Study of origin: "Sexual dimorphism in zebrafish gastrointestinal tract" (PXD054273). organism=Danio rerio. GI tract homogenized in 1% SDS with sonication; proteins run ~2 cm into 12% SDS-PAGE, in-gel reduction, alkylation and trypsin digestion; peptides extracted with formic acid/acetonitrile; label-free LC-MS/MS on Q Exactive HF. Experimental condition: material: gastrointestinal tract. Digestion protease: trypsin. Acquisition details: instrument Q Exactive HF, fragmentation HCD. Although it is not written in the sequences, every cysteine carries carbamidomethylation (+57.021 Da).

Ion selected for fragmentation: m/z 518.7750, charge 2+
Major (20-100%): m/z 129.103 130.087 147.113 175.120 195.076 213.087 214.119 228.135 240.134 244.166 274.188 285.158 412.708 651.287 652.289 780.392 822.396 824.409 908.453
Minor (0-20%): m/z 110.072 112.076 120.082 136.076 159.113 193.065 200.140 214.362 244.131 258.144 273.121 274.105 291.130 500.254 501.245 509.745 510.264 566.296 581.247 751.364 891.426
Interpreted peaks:
120.082: imm(F)
129.103: y1-H2O
130.087: y1-NH3
147.113: y1
240.134: b2-NH3
258.144: y2-NH3
510.264: prec-NH3(2+)
566.296: y5
780.392: y7
891.426: y8-NH3
908.453: y8
What it could be:
  KQVDGFSQK, 0.99
Mods: none
Elemental formula: C45H73N13O15
Calculated monoisotopic mass: 1035.5349 Da
Error: +0.5 ppm
Explained intensity: 33%
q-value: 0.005
Organism: Danio rerio